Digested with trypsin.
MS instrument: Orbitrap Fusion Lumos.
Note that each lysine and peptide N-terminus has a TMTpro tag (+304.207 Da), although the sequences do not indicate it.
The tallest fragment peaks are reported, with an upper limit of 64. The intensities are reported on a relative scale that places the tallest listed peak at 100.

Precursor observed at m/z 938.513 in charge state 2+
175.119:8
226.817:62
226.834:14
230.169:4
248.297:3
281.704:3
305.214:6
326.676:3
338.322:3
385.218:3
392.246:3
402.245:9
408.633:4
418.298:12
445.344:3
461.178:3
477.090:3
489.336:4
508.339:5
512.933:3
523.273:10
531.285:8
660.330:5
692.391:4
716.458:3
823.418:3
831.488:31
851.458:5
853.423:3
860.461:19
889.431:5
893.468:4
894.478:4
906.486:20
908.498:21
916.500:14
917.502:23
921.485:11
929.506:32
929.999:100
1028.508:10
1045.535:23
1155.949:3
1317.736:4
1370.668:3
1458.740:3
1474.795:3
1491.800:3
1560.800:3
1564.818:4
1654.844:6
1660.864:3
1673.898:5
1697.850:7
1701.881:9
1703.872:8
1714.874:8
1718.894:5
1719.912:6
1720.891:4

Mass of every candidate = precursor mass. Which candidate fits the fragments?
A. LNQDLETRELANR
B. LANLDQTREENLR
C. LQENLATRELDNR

B.

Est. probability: 99%
Interpreted peaks:
175.119: y1+
305.214: intact tag
385.218: y3-NH3+
402.245: y3+
418.298: b1+
489.336: b2+
523.273: y8++
531.285: y4+
660.330: y5+
716.458: b4+
831.488: b5+
851.458: b12++
929.506: parent-H2O++
929.999: parent-NH3++
1028.508: y8-NH3+
1045.535: y8+
1370.668: y11-NH3+
1458.740: y12+
1474.795: b10+